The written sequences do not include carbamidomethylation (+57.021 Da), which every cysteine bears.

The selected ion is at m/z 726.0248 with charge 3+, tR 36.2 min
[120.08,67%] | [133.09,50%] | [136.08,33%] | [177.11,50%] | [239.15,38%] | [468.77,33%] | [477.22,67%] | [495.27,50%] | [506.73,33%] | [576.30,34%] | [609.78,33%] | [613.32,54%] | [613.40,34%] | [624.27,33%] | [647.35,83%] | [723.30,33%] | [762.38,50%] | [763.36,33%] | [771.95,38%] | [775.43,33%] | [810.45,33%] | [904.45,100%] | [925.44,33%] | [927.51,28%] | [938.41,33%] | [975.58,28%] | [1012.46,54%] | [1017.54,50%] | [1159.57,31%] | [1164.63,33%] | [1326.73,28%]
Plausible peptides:
- YTHILFELFSYDAVSQDK, probability 90%
PTMs: none
Formula: C102H146N22O31
Calculated mass: 2175.0524 Da
Backbone bonds with an ion: 6 of 17
Protein: C2 domain-containing protein (T265_13172, A0A074ZSL3)
Location: 171-188
Neutral mass: 2175.053 Da
Annotated peaks:
imm. F 120.08
y4 477.22
y9++ 506.73
y5 576.30
b7 904.45
y8 925.44
y9 1012.46
b8 1017.54
b9 1164.63

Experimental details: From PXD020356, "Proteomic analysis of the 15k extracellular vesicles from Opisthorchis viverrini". The sample was obtained from Opisthorchis viverrini. 15k EVs trypsin-shaved for surface peptides; sonicated to release cargo; pellet solubilised in Triton X-100/SDS for membrane proteins; SDS-PAGE in-gel digestion; Zip-Tip desalting; nanoLC C18 3-40% acetonitrile gradient; TripleTOF 6600 positive-mode IDA. Experimental condition: material: extracellular vesicles pelleting at 15,000 g (microvesicles); extract: EV cargo (luminal) proteins. Digestion enzyme: trypsin. Instrument: TripleTOF 6600.